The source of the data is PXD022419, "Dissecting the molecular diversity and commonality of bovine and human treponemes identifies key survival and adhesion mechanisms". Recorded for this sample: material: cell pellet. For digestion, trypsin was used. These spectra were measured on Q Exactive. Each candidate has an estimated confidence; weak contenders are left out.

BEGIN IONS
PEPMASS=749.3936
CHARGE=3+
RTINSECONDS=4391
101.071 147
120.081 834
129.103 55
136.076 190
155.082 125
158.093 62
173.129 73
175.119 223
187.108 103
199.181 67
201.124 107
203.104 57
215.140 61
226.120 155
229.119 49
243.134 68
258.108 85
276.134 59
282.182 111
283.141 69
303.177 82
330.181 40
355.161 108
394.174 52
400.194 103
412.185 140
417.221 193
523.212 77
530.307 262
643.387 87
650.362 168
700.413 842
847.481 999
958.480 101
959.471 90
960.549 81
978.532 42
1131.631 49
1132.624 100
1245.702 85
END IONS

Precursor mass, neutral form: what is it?
2245.159 Da, the result of (m/z minus 1.00728) times 3.

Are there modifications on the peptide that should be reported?
No modifications to list.

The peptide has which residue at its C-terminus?
It is arginine (R).

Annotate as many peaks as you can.
ion	m/z
y1	175.12
y2	303.18
y3	417.22
y4	530.31
y5	643.39
y6	700.41
y7	847.48
y10	1131.63
b2	187.11
y1-NH3	158.09
y3-NH3	400.19
b3-H2O	282.18
internal GP	155.08
internal SI-CO	173.13
internal SI	201.12
internal IE-CO	215.14
internal PQ	226.12
internal IE	243.13
internal QE	258.11
internal FQ	276.13
internal GPQ	283.14
internal PQE	355.16
internal EGPQ	412.19
immonium Q	101.07
immonium F	120.08

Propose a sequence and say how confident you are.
{"VSIEGPQEFQGNIFGLINQR": "99%"}

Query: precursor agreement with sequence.
The theoretical value, m/z 749.3903, yields a relative error of +4.4 ppm.